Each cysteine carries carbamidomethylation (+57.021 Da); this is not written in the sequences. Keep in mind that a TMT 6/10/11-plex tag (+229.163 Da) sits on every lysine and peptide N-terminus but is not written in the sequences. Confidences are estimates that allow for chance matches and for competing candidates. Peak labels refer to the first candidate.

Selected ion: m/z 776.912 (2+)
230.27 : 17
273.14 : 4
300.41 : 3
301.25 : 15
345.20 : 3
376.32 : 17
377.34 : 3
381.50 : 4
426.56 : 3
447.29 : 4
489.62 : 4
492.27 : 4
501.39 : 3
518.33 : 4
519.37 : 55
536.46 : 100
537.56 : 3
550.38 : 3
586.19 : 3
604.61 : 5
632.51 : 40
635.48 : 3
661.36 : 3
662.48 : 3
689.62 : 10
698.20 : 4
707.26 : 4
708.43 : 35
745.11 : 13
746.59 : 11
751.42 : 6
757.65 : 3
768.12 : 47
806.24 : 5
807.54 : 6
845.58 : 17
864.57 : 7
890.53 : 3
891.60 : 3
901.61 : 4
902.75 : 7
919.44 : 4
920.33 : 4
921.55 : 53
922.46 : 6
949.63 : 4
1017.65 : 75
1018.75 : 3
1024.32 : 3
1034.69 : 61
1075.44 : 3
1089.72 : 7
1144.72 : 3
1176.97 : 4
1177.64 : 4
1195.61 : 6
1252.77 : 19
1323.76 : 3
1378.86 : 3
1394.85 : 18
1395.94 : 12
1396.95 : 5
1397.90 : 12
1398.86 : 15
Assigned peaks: 376.32 = y1 +K | 536.46 = y2 +C | 708.43 = y4 +GD | 807.54 = y5 +V | 864.57 = y6 +G | 921.55 = y7 +G | 1034.69 = y8 +I | 1252.77 = y9 +W[Dioxidation] | 301.25 = b1 +A | 519.37 = b2 +W[Dioxidation] | 632.51 = b3 +I | 689.62 = b4 +G | 746.59 = b5 +G | 845.58 = b6 +V | 902.75 = b7 +G | 1017.65 = b8 +D | 1177.64 = b9 +C | 501.39 = b2-H2O | 604.61 = a3 | 768.12 = precursor-H2O 2+ | 377.34 = y1 M+1 | 537.56 = y2 M+1 | 922.46 = y7 M+1 | 1018.75 = b8 M+1
Putative peptide: AW[Dioxidation]IGGVGDCK [probable]
Chemical formula: C62[13C]8H111N15[15N]2O20S
Matched intensity: 74%
Bond coverage: 9 of 9
Measured neutral mass: 1551.809 Da
Residues whose order the peaks leave open: none

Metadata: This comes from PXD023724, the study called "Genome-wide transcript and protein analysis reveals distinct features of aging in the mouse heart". Organism: Mus musculus. Digest: trypsin. Run on Orbitrap Fusion, fragmented with CID. Low-resolution MS/MS; allow 0.5 m/z on fragment masses.